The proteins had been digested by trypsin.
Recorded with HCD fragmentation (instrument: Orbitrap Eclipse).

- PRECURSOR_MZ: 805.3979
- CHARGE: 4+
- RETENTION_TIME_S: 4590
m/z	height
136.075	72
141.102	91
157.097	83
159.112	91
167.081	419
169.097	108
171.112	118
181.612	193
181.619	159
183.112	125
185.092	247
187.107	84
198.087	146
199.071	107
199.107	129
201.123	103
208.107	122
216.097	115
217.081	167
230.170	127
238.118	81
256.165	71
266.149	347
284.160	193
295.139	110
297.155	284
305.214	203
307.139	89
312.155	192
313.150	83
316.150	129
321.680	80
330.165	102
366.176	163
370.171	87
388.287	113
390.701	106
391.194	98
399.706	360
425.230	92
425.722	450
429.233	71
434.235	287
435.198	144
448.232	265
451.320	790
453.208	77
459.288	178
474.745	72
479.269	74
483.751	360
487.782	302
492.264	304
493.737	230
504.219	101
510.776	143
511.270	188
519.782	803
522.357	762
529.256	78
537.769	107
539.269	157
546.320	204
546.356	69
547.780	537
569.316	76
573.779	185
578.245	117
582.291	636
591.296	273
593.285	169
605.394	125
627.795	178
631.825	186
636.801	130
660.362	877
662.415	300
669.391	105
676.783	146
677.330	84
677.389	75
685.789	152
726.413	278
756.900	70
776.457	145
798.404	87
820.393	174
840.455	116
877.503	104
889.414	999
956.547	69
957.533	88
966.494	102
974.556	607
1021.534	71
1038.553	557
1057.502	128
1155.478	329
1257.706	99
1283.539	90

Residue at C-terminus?
Lysine, written K.

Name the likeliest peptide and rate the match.
[TMTpro]-PGSNC[Carbamidomethyl]S[Phospho]PAQSVLSEVPSVPTNGM[Oxidation]AK[TMTpro] (confidence 99%)

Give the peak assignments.
  266.149 VPS-H2O internal
  284.160 VPS internal
  295.139 PTN-H2O internal
  297.155 PAQ internal
  305.214 tag ion
  312.155 LSE-H2O internal
  313.150 PTN internal
  316.150 SEV internal
  330.165 LSE internal
  370.171 PTNG internal
  429.233 VLSE internal
  451.320 y1
  459.288 b2
  487.782 y7-CH4SO++
  510.776 y7-H2O++
  511.270 y7-NH3++
  519.782 y7++
  522.357 y2
  546.320 b3
  569.316 y8++
  605.394 y3-CH4SO
  660.362 b4
  662.415 y4-CH4SO
  669.391 y3
  726.413 y4
  776.457 y5-CH4SO
  820.393 b5
  840.455 y5
  877.503 y6-CH4SO
  889.414 b6-H3PO4
  974.556 y7-CH4SO
  1021.534 y7-NH3
  1038.553 y7
  1057.502 b8-H3PO4
  1155.478 b8
  1257.706 y10-CH4SO
  1283.539 b9

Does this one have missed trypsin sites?
There are none.

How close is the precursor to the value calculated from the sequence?
With a calculated m/z of 805.3984, the error comes to -0.6 ppm.

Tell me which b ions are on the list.
b2, b3, b4, b5, b8 and b9.